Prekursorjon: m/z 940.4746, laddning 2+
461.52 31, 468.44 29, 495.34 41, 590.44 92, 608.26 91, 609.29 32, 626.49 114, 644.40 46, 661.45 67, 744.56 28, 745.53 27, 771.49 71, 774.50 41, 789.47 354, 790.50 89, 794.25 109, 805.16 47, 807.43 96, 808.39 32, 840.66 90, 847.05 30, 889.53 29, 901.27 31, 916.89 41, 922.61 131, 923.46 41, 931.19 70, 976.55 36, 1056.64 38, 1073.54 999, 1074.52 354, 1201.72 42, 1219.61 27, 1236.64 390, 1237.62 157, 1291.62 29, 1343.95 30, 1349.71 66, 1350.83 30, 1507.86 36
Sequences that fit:
#1 SLATGTLYPSDIANSNQK (confidence 0.99)
Mods: none
Error: +1.2 ppm
Intensity explained: 79%
Bonds covered: 11 of 17
Residues the ladder does not order: S1-L2, G5-T6, N14-K18
Peak labels: 590.44 is y5, 661.45 is y6, 774.50 is y7, 889.53 is y8, 976.55 is y9, 1073.54 is y10, 1236.64 is y11, 1349.71 is y12, 1507.86 is y14, 805.16 is y15^2+, 840.66 is y16^2+, 644.40 is b7, 807.43 is b8, 1056.64 is y10-NH3, 626.49 is b7-H2O, 789.47 is b8-H2O, 1201.72 is b12-H2O, 790.50 is b8-H2O 13C, 808.39 is b8 13C, 1074.52 is y10 13C, 1237.62 is y11 13C, 1350.83 is y12 13C

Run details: Species in the dataset: Bathymodiolus thermophilus and Bathymodiolus azoricus. Conditions of this sample: material: gill tissue. Proteolytic enzyme: trypsin. The fragment scans are low resolution (about ±0.5 m/z).